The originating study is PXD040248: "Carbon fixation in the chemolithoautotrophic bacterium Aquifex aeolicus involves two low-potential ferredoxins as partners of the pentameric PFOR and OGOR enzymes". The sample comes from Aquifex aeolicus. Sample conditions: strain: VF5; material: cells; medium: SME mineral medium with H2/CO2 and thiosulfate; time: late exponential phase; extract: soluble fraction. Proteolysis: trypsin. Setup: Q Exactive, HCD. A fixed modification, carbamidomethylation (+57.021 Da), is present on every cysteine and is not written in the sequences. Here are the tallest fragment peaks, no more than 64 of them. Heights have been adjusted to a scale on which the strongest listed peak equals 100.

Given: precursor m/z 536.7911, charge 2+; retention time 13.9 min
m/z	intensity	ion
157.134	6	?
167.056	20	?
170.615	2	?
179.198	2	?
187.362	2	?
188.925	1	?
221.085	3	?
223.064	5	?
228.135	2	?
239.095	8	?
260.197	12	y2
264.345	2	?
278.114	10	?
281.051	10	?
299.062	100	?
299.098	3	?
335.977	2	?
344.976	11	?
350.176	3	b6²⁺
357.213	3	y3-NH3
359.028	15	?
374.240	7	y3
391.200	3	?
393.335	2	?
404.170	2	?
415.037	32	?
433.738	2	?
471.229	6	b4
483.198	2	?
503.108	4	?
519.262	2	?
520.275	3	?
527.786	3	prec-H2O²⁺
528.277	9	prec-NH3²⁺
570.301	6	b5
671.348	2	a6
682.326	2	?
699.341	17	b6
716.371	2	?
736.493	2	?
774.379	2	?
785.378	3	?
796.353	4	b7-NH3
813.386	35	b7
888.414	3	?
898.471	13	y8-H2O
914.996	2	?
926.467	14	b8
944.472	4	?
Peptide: RGQEVENLK
Est. probability: 0.99
Other candidates: -
Modified residues: none
Precursor error: +0.3 ppm
Matched intensity: 33%
Bond coverage: 5 of 8
Protein's organism: Aquifex aeolicus
Neutral mass: 1071.568 Da
Order not shown by the fragments: R1-E4